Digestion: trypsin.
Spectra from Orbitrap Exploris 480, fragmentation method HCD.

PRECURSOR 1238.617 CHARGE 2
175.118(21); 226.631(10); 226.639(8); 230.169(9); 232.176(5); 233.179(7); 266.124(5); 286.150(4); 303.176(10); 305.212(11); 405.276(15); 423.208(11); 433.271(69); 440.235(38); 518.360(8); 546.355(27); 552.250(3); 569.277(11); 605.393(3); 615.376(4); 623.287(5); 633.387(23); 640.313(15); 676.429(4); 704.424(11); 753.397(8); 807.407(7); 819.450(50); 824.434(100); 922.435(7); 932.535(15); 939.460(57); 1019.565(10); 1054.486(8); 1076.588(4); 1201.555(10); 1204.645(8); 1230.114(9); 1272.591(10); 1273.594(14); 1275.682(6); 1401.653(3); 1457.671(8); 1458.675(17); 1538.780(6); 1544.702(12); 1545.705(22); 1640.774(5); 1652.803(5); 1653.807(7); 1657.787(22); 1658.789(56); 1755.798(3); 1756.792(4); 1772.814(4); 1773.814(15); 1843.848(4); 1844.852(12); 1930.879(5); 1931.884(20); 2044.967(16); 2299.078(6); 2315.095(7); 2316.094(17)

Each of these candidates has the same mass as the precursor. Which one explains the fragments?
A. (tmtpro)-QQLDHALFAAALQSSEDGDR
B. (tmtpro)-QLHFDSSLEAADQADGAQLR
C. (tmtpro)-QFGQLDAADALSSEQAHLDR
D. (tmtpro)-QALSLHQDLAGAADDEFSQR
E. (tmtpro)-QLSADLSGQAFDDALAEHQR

Choice E, (tmtpro)-QLSADLSGQAFDDALAEHQR. Matched fragment ions of the b and y series: 2 for A, 4 for B, 2 for C, 5 for D and 29 for E.

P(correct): 0.99
Fragment assignments: y7 = 824.434 | b1 = 433.271 | y8 = 939.460 | b5 = 819.450 | y3 = 440.235 | b2 = 546.355 | b3 = 633.387 | y14 isotope = 1545.705 | y15 = 1657.787 | y1 = 175.118 | a1 = 405.276 | b6 = 932.535 | y5 = 640.313 | y11 isotope = 1273.594 | y14 = 1544.702 | y3-NH3 = 423.208 | y4 = 569.277 | intact tag = 305.212 | b4 = 704.424 | y2 = 303.176 | y10 = 1201.555 | y11 = 1272.591 | b7 = 1019.565 | p-NH3++ = 1230.114 | y13 = 1457.671 | y6 = 753.397 | y9 = 1054.486 | a2 = 518.360 | b9 = 1204.645 | b13 isotope = 1653.807 | y7-NH3 = 807.407 | y17++ = 922.435 | b10 = 1275.682 | y18 = 1930.879 | b13 = 1652.803 | y15-NH3 = 1640.774 | internal HQ = 266.124 | y5-NH3 = 623.287 | y16 = 1772.814 | y17 = 1843.848 | y2-NH3 = 286.150 | b8 = 1076.588 | b3-H2O = 615.376 | y16-NH3 isotope = 1756.792 | a4 = 676.429 | y4-NH3 = 552.250 | y16-NH3 = 1755.798 | a3 = 605.393